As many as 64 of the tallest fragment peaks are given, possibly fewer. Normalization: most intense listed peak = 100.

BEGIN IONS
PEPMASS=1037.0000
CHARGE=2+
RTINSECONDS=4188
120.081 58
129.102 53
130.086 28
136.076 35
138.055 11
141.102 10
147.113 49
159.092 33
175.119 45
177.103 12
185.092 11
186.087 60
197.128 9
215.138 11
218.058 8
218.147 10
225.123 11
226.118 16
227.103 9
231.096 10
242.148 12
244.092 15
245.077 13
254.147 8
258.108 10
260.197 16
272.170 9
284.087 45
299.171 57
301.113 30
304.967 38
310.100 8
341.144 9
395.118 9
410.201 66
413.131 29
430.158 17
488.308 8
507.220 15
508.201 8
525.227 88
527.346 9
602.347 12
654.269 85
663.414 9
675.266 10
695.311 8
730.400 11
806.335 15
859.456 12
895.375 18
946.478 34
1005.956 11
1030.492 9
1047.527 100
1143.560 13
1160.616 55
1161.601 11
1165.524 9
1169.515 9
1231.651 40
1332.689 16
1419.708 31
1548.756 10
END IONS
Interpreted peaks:
129.102,y(1)-H2O
130.086,y(1)-NH3
147.113,y(1)
186.087,GQ internal
197.128,a(2)
215.138,IT internal
225.123,b(2)
244.092,QD internal
245.077,DE internal
254.147,a(3)
258.108,EQ internal
260.197,y(2)
299.171,LGQ internal
301.113,GQD internal
410.201,b(4)
488.308,y(4)
507.220,b(5)-H2O
508.201,b(5)-NH3
525.227,b(5)
602.347,y(5)
654.269,b(6)
730.400,y(6)
859.456,y(7)
895.375,b(9)-H2O
946.478,y(8)
1030.492,y(9)-NH3
1047.527,y(9)
1143.560,y(10)-NH3
1160.616,y(10)
1231.651,y(11)
1332.689,y(12)
1419.708,y(13)
1548.756,y(14)
Possible peptides:
1. [-17.0265]-QLGQDESTAITSEQNDILK (prob. 0.99)
Elemental formula: C86H141N23O36 | Calculated mass: 2071.9910 Da | Precursor mass error: -2.7 ppm | Explained intensity: 65% | Bond coverage: 15 of 18 | Protein: Protein PRRC2C (Prrc2c, Q3TLH4) | Position in protein: 198-216 | Species: Mus musculus | Observed mass: 2071.985 Da

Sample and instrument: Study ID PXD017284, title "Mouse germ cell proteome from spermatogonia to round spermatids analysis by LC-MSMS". Source organism: Mus musculus. Experimental condition: material: male germ cells; fraction: fraction 1. The proteins underwent trypsin digestion. Recorded with HCD fragmentation (instrument: Q Exactive HF).